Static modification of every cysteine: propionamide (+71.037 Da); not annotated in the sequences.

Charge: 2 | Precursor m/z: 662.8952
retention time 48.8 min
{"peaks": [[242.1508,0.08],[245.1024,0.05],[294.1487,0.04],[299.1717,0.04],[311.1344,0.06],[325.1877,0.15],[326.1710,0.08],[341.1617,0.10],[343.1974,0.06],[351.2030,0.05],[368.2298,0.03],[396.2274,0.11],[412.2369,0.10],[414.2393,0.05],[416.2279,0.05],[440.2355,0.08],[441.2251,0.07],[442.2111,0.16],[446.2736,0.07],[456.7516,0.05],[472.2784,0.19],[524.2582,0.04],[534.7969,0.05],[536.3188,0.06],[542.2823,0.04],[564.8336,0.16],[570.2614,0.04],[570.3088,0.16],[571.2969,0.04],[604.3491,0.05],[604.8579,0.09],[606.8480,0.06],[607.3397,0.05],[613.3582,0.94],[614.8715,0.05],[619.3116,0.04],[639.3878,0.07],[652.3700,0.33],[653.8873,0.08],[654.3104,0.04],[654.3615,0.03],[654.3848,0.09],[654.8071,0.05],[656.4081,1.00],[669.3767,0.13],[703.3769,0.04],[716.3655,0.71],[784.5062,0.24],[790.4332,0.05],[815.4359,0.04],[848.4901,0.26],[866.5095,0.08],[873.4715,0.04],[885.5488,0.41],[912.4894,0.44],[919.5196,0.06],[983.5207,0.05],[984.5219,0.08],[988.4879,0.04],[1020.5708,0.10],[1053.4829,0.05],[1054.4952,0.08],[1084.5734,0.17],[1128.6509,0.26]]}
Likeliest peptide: VPGWTKPITIGR
Confidence: 99%
Other possibilities: none in contention
Modified residues: none; Chemical formula: C62H101N17O15; Calculated monoisotopic mass: 1323.7663 Da; Precursor error: +7.2 ppm; Intensity explained: 49%; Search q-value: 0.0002; Measured neutral mass: 1323.776 Da; Specificity: one end was not made by the enzyme; Residues whose order the peaks leave open: P7-I8, T9-R12
Peak labels:
y4 446.2736
y6 656.4081
y7 784.5062
y8 885.5488
y9^2+ 536.3188
y10 1128.6509
y10^2+ 564.8336
y11^2+ 613.3582
b4 440.2355
b6 669.3767
y6-NH3 639.3878
y11-H2O^2+ 604.3491
a4 412.2369
p-H2O^2+ 653.8873
p-NH3^2+ 654.3848
int. PGW 341.1617
int. WTK 416.2279
int. PGWT 442.2111
int. PGWTK 570.3088

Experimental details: The material is from Homo sapiens. Experimental condition: material: cerebral cortex; clinical group: Alzheimer disease; extract: sarkosyl-insoluble fraction. The peptides result from digestion with trypsin. The peptides were measured on timsTOF Pro.